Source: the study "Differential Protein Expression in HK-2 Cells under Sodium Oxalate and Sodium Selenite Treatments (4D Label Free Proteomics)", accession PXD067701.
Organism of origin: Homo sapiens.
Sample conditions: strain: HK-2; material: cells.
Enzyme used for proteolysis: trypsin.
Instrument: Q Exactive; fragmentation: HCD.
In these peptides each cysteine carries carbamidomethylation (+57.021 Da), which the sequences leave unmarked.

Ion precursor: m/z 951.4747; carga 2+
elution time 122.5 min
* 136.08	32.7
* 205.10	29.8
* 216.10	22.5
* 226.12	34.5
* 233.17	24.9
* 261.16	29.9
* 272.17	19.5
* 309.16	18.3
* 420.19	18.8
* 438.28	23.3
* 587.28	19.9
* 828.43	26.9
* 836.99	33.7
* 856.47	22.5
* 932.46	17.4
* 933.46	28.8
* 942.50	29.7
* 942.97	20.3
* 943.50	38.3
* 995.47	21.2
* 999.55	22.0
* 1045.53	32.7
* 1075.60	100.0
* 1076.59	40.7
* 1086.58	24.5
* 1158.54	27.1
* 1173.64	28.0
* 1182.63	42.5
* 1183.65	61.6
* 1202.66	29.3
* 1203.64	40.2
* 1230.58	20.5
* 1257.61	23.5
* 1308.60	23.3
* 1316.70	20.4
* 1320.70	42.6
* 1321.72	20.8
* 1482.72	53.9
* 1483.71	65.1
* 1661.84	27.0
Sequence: FGSQPQVYNDFLDIMK, medium, 80% / another sequence or form, very low, 20%
Neutral mass: 1900.935 Da
Labelled peaks: 136.08 (imm. Y), 205.10 (b2), 420.19 (b4), 995.47 (y8), 1158.54 (y9), 1257.61 (y10), 1482.72 (y12), 1483.71 (y12 M+1)